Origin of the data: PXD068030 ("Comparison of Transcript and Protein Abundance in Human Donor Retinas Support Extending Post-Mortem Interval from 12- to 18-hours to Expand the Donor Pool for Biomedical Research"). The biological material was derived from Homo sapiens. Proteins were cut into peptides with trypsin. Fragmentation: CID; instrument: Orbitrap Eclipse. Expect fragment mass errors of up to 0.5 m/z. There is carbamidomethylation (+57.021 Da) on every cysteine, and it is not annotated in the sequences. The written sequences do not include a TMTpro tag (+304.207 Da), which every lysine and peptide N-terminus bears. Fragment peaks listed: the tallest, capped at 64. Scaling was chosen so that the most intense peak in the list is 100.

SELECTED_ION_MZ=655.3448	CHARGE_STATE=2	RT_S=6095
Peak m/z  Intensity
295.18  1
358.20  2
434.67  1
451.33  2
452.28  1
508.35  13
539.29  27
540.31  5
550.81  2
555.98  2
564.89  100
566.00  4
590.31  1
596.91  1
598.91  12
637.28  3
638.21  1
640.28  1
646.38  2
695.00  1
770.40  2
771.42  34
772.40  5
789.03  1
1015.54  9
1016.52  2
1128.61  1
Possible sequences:
1) FSTMPFLY: 0.70
2) FSTMPFIY: 0.30
Assigned peaks (best match): 295.18 = y2, 771.42 = y6, 1015.54 = b6, 1128.61 = b7, 539.29 = b2 or y4, 772.40 = y6 isotope, 1016.52 = b6 isotope